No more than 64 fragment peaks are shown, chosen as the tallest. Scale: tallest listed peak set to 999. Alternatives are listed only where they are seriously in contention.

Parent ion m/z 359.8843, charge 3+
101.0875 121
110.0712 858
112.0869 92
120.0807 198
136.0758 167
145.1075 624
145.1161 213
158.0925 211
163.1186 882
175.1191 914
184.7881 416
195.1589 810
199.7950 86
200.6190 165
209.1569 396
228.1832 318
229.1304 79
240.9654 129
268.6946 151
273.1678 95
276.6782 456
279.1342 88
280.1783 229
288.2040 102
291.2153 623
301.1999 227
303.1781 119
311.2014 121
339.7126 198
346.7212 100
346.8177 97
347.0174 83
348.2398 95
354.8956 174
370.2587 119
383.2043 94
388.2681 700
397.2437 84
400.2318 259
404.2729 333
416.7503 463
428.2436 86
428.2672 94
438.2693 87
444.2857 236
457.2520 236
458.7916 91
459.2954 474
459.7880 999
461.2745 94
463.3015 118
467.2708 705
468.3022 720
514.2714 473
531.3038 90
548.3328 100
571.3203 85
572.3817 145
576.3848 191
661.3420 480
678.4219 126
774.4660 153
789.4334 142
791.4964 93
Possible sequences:
1. (itraq4)-K(itraq4)FGGPGAR (near certain)
Elemental formula: C43[13C]6H80N14[15N]2O11
Mass error: -2.2 ppm
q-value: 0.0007
Source protein: Small ribosomal subunit protein uS9 (RPS16, P62249)
Residues: 131-138
Species: Homo sapiens
Neutral mass: 1076.631 Da
Peaks accounted for:
immonium R-NH3	112.0869
immonium F	120.0807
whole tag	145.1075
y1-NH3	158.0925
y1	175.1191
y4++	200.6190
b1++	209.1569
y5++	229.1304
y3	303.1781
b3++	311.2014
b4++	339.7126
y4-NH3	383.2043
y4	400.2318
b6++	416.7503
y5	457.2520
y6	514.2714
y7	661.3420
b4	678.4219

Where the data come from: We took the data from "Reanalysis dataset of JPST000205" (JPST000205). Sampled organism(s): Homo sapiens. The sample: strain: HCT116; material: cells; health: colorectal cancer; itraq mix: metastatic clone (116, 117) vs non-metastatic parent clone (114, 115). Digestion was done with trypsin. Instrument = LTQ Orbitrap Velos.